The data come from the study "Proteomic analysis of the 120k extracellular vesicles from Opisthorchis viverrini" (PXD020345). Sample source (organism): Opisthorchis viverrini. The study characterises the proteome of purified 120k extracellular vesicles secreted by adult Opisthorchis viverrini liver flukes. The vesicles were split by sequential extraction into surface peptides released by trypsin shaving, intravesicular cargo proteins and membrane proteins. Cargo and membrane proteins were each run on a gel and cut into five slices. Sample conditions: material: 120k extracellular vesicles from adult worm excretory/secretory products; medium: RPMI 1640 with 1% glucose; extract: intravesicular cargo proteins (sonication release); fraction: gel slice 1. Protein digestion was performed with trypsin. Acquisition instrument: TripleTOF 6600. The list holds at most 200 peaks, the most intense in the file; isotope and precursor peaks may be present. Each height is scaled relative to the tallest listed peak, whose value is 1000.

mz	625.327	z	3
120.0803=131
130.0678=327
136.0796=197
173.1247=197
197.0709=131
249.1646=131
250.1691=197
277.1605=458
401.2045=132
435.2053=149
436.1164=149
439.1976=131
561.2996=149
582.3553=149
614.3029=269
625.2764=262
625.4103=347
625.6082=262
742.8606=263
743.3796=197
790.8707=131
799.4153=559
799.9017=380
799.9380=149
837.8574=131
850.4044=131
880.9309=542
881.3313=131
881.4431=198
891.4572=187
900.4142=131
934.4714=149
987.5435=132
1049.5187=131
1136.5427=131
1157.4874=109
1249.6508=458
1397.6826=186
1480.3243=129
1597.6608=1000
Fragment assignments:
120.0803 → F immonium
249.1646 → a2
277.1605 → b2
561.2996 → y8++
742.8606 → y11++
790.8707 → y12-NH3++
799.4153 → y12++
850.4044 → b13++
880.9309 → y13++
881.4431 → y13++ iso1
891.4572 → b7-H2O
1397.6826 → y10
Sequence: IYLSFERPHEWQLR (probable, 90%)
PTMs: none | Monoisotopic mass: 1872.9635 Da | Share of listed intensity explained: 33% | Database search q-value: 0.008 | From protein: C2 domain-containing protein (T265_03596, A0A074ZR69) | Residues: 1144-1157 | Observed mass: 1872.959 Da